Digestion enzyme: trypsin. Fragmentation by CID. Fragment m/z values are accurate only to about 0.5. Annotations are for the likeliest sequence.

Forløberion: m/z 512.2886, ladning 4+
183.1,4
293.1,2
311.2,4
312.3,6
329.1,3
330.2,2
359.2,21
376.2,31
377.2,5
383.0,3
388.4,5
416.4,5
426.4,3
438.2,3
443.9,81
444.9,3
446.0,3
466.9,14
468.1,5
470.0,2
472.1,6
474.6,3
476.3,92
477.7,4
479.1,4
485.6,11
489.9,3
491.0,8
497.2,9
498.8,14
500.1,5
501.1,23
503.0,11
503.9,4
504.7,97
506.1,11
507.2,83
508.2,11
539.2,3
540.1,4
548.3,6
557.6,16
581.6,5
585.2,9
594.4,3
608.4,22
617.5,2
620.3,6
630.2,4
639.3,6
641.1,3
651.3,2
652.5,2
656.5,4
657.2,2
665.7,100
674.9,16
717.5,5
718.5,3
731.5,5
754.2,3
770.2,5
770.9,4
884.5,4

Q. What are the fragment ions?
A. 376.2 -> y1+, 507.2 -> y2+, 620.3 -> y3+, 359.2 -> y4++, 639.3 -> y9++, 674.9 -> y10++, 472.1 -> b2+, 585.2 -> b3+, 884.5 -> b6+, 608.4 -> b9++, 665.7 -> b10++, 443.9 -> b10+++, 476.3 -> b11+++, 557.6 -> b13+++, 377.2 -> y1+ isotope, 508.2 -> y2+ isotope

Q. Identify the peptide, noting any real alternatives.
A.
- [TMT6plex]-NQLLADHGHNPLMK[TMT6plex] [99%]

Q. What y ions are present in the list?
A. y1, y2, y3, y4, y9 and y10.